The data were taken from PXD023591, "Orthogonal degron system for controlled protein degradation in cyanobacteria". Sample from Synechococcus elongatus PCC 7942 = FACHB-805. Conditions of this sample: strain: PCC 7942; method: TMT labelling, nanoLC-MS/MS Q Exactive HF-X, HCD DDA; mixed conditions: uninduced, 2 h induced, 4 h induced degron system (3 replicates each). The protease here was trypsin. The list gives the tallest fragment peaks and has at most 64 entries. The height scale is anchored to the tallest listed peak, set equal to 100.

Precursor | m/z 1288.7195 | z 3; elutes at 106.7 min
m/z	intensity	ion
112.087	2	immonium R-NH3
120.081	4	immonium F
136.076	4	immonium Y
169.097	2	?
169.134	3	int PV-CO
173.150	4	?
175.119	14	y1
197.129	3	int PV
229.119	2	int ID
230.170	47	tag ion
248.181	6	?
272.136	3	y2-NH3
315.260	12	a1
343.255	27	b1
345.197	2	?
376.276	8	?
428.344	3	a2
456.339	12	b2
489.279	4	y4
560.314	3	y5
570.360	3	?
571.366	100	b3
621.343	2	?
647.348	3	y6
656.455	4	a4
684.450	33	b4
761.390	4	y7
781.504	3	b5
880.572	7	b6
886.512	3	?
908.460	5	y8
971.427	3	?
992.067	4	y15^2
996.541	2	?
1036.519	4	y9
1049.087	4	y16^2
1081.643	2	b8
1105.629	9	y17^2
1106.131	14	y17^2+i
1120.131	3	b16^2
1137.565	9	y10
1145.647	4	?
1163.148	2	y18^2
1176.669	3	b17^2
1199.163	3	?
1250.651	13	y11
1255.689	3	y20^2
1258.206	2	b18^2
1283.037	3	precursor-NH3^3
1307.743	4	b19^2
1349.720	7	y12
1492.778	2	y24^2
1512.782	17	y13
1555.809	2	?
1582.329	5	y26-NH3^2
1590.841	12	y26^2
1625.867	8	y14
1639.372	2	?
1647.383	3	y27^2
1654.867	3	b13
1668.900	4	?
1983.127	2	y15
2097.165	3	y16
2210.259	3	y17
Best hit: (tmt)-LIDIPVSNC(cam)INADINK(tmt)IYVLTQFNSASLNR
Estimated confidence: 90%
Molecular formula: C166[13C]8H285N43[15N]2O51S
Backbone bonds with an ion: 24 of 29
Taxon: Synechococcus elongatus